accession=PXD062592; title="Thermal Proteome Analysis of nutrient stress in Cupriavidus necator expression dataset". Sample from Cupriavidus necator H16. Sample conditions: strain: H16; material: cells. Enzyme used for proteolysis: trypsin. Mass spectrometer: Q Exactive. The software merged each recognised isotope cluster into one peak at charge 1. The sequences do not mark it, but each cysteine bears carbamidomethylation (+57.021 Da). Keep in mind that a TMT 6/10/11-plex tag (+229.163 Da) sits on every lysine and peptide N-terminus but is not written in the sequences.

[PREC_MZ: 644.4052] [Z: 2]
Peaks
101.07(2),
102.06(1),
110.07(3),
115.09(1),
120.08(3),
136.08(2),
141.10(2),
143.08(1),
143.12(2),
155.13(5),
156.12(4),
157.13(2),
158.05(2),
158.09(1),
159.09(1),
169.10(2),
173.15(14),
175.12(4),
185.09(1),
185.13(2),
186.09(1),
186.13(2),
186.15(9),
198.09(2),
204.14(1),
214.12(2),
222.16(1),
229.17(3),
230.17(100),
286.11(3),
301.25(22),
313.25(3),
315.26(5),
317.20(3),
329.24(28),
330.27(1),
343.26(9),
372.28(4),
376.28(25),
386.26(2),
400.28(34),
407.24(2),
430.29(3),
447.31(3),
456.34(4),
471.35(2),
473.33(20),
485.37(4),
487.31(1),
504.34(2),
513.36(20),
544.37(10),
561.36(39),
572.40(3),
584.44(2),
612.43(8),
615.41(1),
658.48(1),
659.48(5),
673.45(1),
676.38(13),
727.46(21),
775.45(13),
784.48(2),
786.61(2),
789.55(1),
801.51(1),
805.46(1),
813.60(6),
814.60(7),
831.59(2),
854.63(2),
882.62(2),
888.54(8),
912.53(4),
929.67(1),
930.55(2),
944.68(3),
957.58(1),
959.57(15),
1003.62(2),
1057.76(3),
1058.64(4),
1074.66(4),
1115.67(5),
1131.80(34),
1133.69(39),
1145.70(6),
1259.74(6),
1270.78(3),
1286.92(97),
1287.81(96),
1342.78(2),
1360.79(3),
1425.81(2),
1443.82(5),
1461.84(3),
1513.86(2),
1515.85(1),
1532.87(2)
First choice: VAIVDGQK
Match confidence: 0.99
Modifications: only the fixed ones
Elemental formula: C52[13C]8H104N12[15N]2O16
Monoisotopic mass: 1286.7964 Da
Precursor error: -0.4 ppm
Protein match: Ribonuclease E (cafA2, Q0K8K8)
Measured neutral mass: 1286.796 Da
Order taken from the database: none
Interpreted peaks: immonium Q at 101.07; intact tag at 230.17; a1 at 301.25; b1 at 329.24; a2 at 372.28; y1 at 376.28; b2 at 400.28; a3 at 485.37; y2-17 at 487.31; y2 at 504.34; b3 at 513.36; y3 at 561.36; a4 at 584.44; b4 at 612.43; y4 at 676.38; b5 at 727.46; y5 at 775.45; b6 at 784.48; y6 at 888.54; b7 at 912.53; y7 at 959.57; p at 1287.81